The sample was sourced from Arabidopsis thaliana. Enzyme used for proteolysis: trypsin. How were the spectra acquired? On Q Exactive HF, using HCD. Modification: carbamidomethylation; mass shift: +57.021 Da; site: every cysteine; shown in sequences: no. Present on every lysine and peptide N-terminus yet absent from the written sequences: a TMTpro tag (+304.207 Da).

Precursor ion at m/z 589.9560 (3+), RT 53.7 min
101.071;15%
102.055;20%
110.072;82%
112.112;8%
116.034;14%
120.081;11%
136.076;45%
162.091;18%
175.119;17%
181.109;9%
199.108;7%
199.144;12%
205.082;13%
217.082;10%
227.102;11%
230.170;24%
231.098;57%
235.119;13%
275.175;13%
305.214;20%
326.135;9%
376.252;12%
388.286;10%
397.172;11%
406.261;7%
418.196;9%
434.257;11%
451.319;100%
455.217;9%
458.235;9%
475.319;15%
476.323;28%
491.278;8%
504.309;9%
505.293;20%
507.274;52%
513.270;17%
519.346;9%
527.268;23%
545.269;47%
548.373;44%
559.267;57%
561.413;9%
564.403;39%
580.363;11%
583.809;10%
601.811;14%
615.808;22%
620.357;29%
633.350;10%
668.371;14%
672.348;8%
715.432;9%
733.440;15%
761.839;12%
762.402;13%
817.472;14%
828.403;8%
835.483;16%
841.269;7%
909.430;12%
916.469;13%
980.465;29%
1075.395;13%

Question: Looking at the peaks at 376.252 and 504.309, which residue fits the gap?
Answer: Taking the difference yields 128.057, in agreement with glutamine (Q), residue mass 128.059.

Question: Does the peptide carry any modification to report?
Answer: Yes, the peptide is modified: oxidation on M5.

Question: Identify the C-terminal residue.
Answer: D, aspartate.

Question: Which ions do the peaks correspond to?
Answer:
ion	m/z
imm(H)	110.072
b7^2+	559.267
imm(Y)	136.076
b6	980.465
b8^2+	615.808
intact tag	305.214
imm(E)	102.055
imm(Q)	101.071
y1-H2O	116.034
y2	205.082
b4	762.402
b6-CH4SO	916.469
b5	909.430
b1	376.252
b3	633.350
b2	504.309
b9^2+	672.348

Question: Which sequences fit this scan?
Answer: AQEEM(+15.99)AHLLYGAD
Chance of being right: 99%

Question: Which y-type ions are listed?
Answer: y2.

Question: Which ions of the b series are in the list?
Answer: b1, b2, b3, b4, b5, b6, b7, b8 and b9.

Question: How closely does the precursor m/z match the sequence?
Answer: That is an error of -0.5 ppm, since the calculated m/z is 589.9563.